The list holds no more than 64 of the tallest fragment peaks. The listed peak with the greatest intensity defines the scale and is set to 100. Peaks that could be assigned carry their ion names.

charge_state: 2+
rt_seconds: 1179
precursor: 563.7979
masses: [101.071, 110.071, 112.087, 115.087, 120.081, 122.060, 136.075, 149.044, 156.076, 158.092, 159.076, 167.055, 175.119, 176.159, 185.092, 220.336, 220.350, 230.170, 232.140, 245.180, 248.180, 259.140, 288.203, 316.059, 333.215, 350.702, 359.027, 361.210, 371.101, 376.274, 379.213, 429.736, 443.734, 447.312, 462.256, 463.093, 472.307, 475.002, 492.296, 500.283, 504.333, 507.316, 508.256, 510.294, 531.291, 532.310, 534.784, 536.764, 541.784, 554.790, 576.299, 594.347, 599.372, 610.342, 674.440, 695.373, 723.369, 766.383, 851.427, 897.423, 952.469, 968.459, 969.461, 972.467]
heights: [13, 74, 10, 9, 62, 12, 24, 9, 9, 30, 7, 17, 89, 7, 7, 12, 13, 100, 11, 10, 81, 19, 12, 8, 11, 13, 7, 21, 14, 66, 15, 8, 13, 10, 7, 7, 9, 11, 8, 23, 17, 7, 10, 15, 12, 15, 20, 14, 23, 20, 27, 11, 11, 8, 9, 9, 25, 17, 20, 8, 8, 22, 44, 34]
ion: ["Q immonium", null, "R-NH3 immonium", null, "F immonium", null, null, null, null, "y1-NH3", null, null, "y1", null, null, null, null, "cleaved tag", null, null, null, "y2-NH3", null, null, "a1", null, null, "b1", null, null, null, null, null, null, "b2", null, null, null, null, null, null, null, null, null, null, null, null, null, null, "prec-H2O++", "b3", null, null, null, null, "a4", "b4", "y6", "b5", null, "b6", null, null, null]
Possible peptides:
1. [TMT6plex]-MTNFQTR | firm, 99%
PTMs: a TMT 6/10/11-plex tag on the N-terminus; Calculated monoisotopic mass: 1125.5804 Da; Error: +0.8 ppm; Bond coverage: 6 of 6; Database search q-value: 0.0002; Taxon: Oceanidesulfovibrio marinus; Measured neutral mass: 1125.581 Da; Order not shown by the fragments: none

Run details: This one is from Oceanidesulfovibrio marinus. Sample conditions: run type: fraction series; strain: CS1; material: cells. Digestion was done with trypsin. Mass spectrometer Q Exactive Plus, fragmentation HCD.